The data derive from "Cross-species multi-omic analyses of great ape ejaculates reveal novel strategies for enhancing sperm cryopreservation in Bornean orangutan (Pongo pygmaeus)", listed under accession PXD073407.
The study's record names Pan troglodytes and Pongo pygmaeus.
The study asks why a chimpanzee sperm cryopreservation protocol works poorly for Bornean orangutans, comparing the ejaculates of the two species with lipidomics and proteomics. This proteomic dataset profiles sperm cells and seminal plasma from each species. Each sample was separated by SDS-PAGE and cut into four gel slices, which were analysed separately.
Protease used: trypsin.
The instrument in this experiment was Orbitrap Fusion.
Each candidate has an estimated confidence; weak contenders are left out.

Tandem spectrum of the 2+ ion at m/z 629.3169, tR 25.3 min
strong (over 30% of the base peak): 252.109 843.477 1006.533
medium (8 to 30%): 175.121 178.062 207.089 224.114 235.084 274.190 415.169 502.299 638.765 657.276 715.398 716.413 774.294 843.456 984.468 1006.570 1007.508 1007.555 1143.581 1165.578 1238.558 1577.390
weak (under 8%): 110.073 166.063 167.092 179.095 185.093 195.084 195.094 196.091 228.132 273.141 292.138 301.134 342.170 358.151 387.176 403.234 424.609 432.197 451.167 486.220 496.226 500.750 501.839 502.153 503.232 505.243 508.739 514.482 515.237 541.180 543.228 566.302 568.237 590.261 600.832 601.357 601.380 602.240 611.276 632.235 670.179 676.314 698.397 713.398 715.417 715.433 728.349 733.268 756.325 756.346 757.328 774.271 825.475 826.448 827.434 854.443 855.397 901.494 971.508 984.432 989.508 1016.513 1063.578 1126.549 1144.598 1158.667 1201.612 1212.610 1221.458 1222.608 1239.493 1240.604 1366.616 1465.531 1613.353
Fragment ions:
- y1, 175.121
- y2, 274.190
- y3, 403.234
- y4, 502.299
- y5, 601.357
- y6, 715.417
- y7, 843.477
- y8, 1006.533
- b2, 252.109
- b3, 415.169
- b4, 543.228
- b5, 657.276
- b6, 756.346
- b7, 855.397
- b8, 984.468
- y6-NH3, 698.397
- y7-NH3, 826.448
- y8-NH3, 989.508
- a2, 224.114
- a3, 387.176
- a4, 515.237
- a6, 728.349
- int H(+57.02)Y, 358.151
- int YQNV, 505.243
- H immonium, 110.073
Best hit: GH(+57.02)YQNVVEVR, probability 60% or (+57.02)-GHYQNVVEVR, probability 30%
The site of the modification is ambiguous.